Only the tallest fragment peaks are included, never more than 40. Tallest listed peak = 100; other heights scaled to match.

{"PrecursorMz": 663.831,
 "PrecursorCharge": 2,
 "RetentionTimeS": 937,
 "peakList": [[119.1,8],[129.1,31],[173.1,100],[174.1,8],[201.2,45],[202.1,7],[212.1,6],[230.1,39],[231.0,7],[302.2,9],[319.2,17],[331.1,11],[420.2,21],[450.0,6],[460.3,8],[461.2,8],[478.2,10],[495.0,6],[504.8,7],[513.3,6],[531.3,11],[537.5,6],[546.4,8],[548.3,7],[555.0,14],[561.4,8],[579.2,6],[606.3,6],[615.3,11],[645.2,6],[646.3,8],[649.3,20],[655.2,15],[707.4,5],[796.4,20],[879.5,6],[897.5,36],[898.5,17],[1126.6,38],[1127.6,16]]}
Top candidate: TVTQTFTQTKGD
Confidence in the match: 99%
Next best: n/a
PTMs: none | Formula: C56H91N15O22 | Protein match: Glucanase (Ccel_0732, B8I7V4) | Protein positions: 149-160 | Protein's organism: Ruminiclostridium cellulolyticum
Marked peaks:
ion	m/z
a2	173.1
b2	201.2
b3	302.2
y3	319.2
y4	420.2
b5	531.3
y5	548.3
y10-H2O²⁺	555.0
y6	649.3
precursor-H2O²⁺	655.2
y7	796.4
y8	897.5
y8+i	898.5
y10	1126.6
y10+i	1127.6

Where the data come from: Sample conditions: organism: Ruminiclostridium cellulolyticum + Desulfovibrio vulgaris + Methanospirillum hungatei + Methanosaeta concilii; strain: H10 + Hildenborough + JF-1 + GP6; material: cells (quad-culture cell pellet); medium: modified VM medium with 10 g/L cellulose. enzyme=trypsin. Which instrument and fragmentation? LTQ Orbitrap Elite and HCD. MS2 resolution: low (0.5 m/z tolerance).